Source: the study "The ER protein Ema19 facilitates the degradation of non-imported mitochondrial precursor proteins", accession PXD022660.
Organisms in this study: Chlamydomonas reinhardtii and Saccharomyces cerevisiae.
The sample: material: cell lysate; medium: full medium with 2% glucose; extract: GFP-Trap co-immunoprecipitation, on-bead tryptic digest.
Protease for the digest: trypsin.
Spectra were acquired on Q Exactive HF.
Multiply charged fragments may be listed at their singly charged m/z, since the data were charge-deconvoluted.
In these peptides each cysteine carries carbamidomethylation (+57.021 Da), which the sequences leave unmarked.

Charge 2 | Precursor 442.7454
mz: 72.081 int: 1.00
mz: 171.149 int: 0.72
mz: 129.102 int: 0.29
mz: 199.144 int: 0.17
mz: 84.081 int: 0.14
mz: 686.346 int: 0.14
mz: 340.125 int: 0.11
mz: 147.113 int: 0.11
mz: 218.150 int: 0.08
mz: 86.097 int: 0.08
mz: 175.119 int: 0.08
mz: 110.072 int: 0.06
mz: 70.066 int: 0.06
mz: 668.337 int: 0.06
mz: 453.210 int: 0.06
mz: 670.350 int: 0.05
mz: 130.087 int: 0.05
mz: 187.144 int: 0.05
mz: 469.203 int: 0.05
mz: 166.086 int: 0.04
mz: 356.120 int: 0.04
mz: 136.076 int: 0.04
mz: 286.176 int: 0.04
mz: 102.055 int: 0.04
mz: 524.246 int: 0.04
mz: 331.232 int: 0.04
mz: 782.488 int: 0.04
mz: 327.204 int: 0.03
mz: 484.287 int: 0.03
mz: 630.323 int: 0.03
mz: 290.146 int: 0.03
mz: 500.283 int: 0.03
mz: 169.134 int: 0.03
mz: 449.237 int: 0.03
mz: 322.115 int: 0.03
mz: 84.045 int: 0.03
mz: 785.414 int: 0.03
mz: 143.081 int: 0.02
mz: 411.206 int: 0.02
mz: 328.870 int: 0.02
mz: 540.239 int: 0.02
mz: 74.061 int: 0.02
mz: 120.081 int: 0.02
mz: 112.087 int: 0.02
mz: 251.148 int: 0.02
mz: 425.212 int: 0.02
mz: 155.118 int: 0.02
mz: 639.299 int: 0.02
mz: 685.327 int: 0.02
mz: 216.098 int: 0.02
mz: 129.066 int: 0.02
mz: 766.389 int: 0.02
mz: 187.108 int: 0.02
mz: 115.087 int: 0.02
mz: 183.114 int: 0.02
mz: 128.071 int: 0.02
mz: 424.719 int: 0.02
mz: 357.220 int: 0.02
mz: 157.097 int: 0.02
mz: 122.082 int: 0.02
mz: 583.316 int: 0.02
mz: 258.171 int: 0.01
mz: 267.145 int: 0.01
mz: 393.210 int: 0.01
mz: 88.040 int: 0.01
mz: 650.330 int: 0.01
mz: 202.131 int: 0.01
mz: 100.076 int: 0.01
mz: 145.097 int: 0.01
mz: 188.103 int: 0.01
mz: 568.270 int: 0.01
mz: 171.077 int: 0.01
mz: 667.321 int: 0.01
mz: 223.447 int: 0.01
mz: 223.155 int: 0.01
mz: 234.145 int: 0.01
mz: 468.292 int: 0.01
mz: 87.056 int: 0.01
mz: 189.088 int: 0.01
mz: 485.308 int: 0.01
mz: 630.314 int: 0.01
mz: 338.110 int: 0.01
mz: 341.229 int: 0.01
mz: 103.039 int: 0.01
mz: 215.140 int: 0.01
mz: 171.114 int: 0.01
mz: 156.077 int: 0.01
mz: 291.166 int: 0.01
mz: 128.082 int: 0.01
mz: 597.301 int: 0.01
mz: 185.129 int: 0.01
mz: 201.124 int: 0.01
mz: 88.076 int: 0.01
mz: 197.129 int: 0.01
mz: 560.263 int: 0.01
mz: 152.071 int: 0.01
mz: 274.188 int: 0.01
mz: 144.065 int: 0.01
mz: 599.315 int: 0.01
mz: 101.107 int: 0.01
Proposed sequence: VVSDH(ox)IAK (75%)
Precursor neutral mass: 883.476 Da
Peak identities:
ion	m/z
y(1) +K	147.11
y(2) +A	218.15
y(3) +I	331.23
y(4) +H(ox)	484.29
y(5) +D	599.32
y(6) +S	686.35
y(7) +V	785.41
y(7)++	393.21
b(2) +VV	199.14
b(3) +S	286.18
y(1)-H2O	129.10
y(1)-NH3	130.09
y(2)-NH3	201.12
y(6)-H2O	668.34
a(2)	171.15
int IA	185.13
int VS	187.11
int H(ox)I	267.15
int SDH(ox)-H2O	338.11
int SDH(ox)	356.12
int DH(ox)IA	453.21
int SDH(ox)I	469.20
immonium V	72.08
immonium K-NH3	84.08
immonium L/I	86.10
immonium D	88.04
immonium K	101.11
immonium H	110.07